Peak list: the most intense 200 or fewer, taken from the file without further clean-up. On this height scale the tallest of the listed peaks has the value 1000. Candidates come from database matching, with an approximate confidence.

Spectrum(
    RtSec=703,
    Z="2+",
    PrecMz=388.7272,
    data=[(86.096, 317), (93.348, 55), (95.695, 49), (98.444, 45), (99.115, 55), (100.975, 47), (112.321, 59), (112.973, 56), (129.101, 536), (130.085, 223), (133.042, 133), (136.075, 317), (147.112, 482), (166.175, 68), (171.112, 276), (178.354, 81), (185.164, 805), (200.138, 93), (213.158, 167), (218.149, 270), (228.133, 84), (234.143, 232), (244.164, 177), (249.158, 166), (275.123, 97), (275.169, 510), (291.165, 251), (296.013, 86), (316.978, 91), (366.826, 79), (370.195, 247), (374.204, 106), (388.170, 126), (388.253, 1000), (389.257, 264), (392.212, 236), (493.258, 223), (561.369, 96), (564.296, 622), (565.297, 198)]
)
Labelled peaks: y1+ = 147.112; y2+ = 234.143; y3+ = 291.165; y4+ = 392.212; y5+ = 493.258; y6+ = 564.296; b2+ = 213.158; y1-H2O+ = 129.101; y1-NH3+ = 130.085; y4-H2O+ = 374.204; a2+ = 185.164; int(VA) = 171.112; imm(L/I) = 86.096; y6+ isotope = 565.297
Top candidate: LVATTGSK (confident, 99%)
Matched intensity: 52%
Bonds covered: 6 of 7
Source protein: Dimethyladenosine transferase 1, mitochondrial (Tfb1m, Q8JZM0)
Location: 184-191
Protein's organism: Mus musculus

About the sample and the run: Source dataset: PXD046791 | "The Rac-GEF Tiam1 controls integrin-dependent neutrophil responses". This one is from Mus musculus. The digestion used trypsin. The instrument in this experiment was Orbitrap Fusion Lumos; ions were fragmented by HCD.